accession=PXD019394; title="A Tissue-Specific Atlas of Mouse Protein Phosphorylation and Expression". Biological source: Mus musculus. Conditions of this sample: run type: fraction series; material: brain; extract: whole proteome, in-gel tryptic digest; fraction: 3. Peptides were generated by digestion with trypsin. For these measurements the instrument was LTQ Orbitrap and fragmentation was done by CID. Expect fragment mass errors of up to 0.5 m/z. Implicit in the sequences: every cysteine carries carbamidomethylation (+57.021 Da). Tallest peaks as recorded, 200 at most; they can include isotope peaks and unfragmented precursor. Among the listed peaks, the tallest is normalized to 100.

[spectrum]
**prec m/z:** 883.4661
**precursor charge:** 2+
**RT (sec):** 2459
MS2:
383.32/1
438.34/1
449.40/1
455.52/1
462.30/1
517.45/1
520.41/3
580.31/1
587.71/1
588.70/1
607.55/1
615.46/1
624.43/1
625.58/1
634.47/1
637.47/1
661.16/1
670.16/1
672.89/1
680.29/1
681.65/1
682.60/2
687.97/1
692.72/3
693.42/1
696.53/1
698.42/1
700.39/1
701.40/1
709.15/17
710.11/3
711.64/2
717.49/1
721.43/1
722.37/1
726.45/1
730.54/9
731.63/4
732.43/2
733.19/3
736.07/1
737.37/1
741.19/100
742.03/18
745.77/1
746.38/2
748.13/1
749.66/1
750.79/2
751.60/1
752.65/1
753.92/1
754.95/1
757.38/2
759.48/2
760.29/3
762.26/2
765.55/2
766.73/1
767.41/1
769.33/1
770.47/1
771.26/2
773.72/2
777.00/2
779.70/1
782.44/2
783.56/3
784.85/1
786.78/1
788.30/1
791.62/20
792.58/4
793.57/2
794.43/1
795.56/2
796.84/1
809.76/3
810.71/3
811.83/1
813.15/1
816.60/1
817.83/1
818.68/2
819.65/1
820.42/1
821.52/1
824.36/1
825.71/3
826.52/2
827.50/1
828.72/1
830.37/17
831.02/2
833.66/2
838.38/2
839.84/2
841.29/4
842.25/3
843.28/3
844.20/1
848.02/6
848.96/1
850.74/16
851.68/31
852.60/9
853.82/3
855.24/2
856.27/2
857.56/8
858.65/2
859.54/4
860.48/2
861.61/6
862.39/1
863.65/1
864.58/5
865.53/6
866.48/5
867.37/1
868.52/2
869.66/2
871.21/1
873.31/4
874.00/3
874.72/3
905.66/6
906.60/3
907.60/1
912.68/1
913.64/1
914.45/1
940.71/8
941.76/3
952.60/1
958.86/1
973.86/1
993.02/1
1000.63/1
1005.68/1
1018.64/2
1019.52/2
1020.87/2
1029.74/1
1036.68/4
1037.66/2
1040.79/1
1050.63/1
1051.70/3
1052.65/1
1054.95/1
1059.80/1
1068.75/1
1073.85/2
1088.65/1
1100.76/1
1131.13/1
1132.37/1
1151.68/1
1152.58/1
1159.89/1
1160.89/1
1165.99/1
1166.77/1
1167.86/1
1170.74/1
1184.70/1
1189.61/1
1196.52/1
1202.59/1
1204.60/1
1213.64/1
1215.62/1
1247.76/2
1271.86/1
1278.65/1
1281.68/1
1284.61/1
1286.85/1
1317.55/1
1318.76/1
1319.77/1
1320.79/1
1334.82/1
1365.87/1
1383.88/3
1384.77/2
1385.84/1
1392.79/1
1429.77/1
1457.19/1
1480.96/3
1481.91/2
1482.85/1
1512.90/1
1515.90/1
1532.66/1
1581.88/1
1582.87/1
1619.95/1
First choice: SPTPPAM[Oxidation]QPLPLASQSK (high, 90%)
Mods: oxidation on M7; Calculated mass: 1764.9080 Da; Precursor error: +5.4 ppm; Backbone bonds with an ion: 6 of 16; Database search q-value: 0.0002; Source protein: Ras association (RalGDS/AF-6) and pleckstrin homology domains 1 (Raph1, F2Z3U3); Position in protein: 687-703; Species: Mus musculus; Observed mass: 1764.918 Da; Order not shown by the fragments: S1-P2, P5-Q8, P9-L10, P11-L12, A13-K17
Labelled peaks: 520.41 y5, 692.72 y13^2+, 730.54 y7, 731.63 y7 iso1, 741.19 y14^2+, 791.62 y15^2+, 825.71 y8-18, 874.72 precursor-18^2+, 905.66 b9-18, 940.71 y9, 941.76 y9 iso1, 1018.64 b10-18, 1036.68 b10, 1037.66 b10 iso1, 1051.70 y10-17, 1052.65 y10-17 iso1, 1383.88 y13, 1384.77 y13 iso1, 1480.96 y14, 1481.91 y14 iso1